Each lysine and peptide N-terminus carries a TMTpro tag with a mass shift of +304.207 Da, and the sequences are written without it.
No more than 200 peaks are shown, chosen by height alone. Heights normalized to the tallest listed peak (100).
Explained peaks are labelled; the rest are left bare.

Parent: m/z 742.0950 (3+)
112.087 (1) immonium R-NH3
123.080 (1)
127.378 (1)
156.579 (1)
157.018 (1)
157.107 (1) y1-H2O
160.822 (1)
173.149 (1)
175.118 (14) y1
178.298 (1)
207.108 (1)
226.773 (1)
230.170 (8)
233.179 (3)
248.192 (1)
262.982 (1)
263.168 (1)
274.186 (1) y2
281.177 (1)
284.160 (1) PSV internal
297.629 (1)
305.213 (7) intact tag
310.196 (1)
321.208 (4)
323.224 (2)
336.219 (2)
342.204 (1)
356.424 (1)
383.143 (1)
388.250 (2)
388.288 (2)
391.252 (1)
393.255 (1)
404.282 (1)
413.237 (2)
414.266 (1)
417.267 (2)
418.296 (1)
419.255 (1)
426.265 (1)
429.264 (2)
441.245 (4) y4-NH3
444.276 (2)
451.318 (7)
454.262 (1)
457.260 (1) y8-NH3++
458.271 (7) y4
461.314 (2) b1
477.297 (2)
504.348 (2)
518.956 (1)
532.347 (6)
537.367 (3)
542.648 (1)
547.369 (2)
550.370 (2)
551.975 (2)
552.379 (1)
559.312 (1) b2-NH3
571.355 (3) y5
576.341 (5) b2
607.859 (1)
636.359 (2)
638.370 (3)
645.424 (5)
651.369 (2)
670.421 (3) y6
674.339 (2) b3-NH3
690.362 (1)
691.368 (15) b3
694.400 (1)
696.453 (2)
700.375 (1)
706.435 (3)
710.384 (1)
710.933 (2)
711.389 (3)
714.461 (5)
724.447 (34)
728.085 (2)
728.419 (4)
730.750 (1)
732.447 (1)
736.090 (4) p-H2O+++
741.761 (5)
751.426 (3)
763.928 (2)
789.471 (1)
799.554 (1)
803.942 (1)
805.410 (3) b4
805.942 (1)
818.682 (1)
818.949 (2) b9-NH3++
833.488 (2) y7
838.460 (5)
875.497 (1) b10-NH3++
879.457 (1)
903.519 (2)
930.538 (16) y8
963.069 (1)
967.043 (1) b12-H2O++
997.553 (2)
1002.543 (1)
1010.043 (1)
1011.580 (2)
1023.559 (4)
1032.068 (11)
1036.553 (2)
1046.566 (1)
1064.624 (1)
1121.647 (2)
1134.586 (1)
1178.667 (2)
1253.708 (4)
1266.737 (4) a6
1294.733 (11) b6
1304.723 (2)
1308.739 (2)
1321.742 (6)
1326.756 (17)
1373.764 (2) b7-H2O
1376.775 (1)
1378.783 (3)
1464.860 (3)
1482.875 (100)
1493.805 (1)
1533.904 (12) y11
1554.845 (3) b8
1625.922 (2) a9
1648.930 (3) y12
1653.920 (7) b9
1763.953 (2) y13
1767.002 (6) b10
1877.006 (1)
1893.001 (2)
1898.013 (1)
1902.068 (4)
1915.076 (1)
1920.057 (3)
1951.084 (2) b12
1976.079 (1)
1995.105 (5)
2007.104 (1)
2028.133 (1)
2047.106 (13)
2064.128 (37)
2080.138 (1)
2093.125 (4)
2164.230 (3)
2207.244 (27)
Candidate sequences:
1. RDDNGKPYVLPSVR (near certain, 99%)
Mods: only the fixed ones | Calculated monoisotopic mass: 2223.2621 Da | Precursor mass error: +0.5 ppm | Backbone bonds with an ion: 11 of 13 | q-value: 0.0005 | Source protein: Aspartate aminotransferase, mitochondrial (Got2, P05202) | Species: Mus musculus | Observed mass: 2223.263 Da

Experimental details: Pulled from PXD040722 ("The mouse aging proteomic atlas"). The analysed material came from Mus musculus. Experimental condition: strain: C57BL/6J; genotype: wild type; mixed in run: ages 6, 15, 24 and 30 months. Protease used: trypsin. The experiment used Orbitrap Fusion Lumos as its mass spectrometer.